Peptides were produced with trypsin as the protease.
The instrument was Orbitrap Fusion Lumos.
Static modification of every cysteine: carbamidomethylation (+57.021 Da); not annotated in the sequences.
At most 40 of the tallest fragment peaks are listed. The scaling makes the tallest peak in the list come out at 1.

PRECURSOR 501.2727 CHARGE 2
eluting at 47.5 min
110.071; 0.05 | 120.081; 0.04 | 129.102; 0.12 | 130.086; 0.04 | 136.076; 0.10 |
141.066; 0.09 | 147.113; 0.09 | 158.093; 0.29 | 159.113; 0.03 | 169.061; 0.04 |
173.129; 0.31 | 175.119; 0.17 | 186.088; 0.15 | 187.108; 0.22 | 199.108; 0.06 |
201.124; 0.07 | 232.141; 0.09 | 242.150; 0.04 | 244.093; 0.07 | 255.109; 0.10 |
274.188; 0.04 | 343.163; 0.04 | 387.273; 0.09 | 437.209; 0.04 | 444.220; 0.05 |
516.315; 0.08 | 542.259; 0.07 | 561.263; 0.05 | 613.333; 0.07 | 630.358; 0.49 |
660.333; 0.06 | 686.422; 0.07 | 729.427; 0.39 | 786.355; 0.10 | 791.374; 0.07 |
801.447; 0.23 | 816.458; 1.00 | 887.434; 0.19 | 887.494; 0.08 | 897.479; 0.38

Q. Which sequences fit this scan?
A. NASVNELVR (firm, 99%)

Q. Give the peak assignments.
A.
175.119 y1
274.188 y2
387.273 y3
516.315 y4
630.358 y5
729.427 y6
816.458 y7
887.494 y8
186.088 b2
613.333 y5-NH3
169.061 b2-NH3
255.109 b3-H2O
158.093 a2
159.113 int(SV-CO)
187.108 int(SV)
244.093 int(NE)
343.163 int(VNE)

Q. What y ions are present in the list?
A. y1, y2, y3, y4, y5, y6, y7 and y8.

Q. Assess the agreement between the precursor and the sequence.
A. The deviation from the calculated m/z of 501.2724 is +0.7 ppm.

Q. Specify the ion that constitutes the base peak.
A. The ion y7 gives the peak at m/z 816.458; it corresponds to the last 7 residues (SVNELVR), charge 1+.